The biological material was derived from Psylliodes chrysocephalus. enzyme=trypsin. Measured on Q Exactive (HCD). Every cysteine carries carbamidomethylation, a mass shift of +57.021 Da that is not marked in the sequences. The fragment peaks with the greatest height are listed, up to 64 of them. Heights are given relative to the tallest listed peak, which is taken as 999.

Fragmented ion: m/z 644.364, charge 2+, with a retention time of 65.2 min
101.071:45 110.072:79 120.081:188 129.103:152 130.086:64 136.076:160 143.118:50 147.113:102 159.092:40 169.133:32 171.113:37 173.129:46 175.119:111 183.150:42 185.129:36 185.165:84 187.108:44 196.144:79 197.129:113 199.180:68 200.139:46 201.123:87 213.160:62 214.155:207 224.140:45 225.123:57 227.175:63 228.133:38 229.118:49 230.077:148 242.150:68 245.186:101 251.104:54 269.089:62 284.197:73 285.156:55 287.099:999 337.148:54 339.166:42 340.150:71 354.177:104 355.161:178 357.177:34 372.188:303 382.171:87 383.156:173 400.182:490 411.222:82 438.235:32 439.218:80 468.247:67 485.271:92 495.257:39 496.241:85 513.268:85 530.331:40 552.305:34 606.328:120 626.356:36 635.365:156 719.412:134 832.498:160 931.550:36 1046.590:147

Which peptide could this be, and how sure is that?
QIDVLLSCLVK, 90%

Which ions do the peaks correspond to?
y1 (147.113), y5 (606.328), y6 (719.412), y7 (832.498), y9 (1046.590), b2 (242.150), b3 (357.177), y1-H2O (129.103), y1-NH3 (130.086), b2-H2O (224.140), b2-NH3 (225.123), b3-H2O (339.166), b3-NH3 (340.150), b4-H2O (438.235), b4-NH3 (439.218), b5-NH3 (552.305), a1 (101.071), a2 (214.155), precursor-H2O(2+) (635.365)

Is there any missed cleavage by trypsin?
Missed sites: 0.

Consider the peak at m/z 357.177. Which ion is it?
The identity of the m/z 357.177 peak is b3: the first 3 residues (QID), charge 1+.